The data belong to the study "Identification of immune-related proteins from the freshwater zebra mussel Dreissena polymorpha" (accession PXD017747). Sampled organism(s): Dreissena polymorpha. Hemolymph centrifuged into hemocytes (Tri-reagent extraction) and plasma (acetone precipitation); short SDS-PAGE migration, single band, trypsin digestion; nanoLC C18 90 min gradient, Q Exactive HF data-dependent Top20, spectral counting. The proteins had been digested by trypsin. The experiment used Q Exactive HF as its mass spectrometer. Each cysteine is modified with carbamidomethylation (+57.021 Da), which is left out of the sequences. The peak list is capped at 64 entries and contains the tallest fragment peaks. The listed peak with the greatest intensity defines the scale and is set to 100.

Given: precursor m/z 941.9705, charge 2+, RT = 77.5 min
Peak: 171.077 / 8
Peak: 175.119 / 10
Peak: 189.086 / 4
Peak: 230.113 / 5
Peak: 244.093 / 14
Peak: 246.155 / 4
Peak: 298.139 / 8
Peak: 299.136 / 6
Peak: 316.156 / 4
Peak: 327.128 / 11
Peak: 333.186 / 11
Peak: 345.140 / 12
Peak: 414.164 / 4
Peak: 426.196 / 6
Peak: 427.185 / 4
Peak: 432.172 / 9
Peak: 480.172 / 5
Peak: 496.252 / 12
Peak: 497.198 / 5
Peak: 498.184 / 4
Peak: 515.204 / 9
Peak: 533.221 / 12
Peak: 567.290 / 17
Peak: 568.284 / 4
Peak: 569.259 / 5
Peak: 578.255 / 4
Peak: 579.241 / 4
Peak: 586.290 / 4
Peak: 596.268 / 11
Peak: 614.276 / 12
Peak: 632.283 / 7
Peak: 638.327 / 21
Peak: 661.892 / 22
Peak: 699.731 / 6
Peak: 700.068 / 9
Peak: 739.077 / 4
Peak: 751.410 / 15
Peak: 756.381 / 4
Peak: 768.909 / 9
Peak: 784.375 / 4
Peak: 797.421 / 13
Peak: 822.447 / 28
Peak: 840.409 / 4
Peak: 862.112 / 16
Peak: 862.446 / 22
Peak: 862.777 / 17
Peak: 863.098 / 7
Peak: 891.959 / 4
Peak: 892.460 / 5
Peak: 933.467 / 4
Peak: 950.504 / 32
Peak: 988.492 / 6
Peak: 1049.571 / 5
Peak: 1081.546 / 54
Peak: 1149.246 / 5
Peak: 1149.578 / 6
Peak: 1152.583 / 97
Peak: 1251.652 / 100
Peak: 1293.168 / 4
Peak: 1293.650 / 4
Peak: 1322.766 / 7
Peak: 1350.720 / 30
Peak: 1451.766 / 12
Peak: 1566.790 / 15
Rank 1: STQDTVVAMQALAAYSAR (0.99)
Molecular formula: C79H131N23O28S
Monoisotopic mass: 1881.9255 Da
Error: +0.5 ppm
Share of listed intensity explained: 70%
Stretches of unproven order: S1-T2
Marked peaks: 171.077 b2-H2O+, 175.119 y1+, 189.086 b2+, 230.113 internal-TQ, 244.093 internal-QD, 246.155 y2+, 299.136 b3-H2O+, 327.128 internal-TQD-H2O, 333.186 y3+, 345.140 internal-TQD, 414.164 b4-H2O+, 432.172 b4+, 496.252 y4+, 515.204 b5-H2O+, 533.221 b5+, 567.290 y5+, 568.284 y11-NH3++, 614.276 b6-H2O+, 632.283 b6+, 638.327 y6+, 751.410 y7+, 822.447 y8+, 950.504 y9+, 1081.546 y10+, 1152.583 y11+, 1251.652 y12+, 1350.720 y13+, 1451.766 y14+, 1566.790 y15+